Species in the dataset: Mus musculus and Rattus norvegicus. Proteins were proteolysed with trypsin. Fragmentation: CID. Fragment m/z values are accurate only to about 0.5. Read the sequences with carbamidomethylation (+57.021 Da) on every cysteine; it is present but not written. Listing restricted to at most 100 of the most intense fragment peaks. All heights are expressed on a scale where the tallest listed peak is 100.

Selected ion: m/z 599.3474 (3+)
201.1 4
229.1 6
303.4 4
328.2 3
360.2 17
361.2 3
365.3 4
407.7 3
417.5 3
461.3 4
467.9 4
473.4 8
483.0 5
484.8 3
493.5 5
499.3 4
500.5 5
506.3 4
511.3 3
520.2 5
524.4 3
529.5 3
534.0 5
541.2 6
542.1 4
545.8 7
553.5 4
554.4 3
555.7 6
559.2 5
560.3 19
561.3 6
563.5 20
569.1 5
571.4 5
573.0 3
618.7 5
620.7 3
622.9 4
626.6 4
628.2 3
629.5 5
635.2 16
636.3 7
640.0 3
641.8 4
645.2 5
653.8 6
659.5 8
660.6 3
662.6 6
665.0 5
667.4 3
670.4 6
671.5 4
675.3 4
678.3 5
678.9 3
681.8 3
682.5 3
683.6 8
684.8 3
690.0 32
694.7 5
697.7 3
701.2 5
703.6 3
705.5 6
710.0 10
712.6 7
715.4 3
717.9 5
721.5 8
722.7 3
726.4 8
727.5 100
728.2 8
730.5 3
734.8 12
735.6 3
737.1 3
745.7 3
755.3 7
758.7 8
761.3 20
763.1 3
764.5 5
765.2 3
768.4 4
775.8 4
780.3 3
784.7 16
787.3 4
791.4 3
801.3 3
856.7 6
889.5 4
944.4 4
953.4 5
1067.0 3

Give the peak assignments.
y3 +GQR 360.2
y4 +L 473.4
y5 +S 560.3
y6 +V 659.5
y7 +A 730.5
y14++ 734.8
y15++ +V 784.7
b2 +DI 229.1
b3 +V 328.2
b6 +LTQ 670.4
b14-H2O++ 710.0
y3 isotope 361.2
y5 isotope 561.3
y6 isotope 660.6

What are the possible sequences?
DIVLTQSPVLAVSLGQR (confident, 99%)

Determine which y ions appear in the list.
y3, y4, y5, y6, y7, y14 and y15.

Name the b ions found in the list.
b2, b3 and b6.

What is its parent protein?
Ig-like domain-containing protein (ENSRNOG00000070134, A0A8I6GA77, Rattus norvegicus), residues 1 to 17.

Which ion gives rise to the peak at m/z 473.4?
m/z 473.4 represents y4, namely the last 4 residues (LGQR), charge 1+.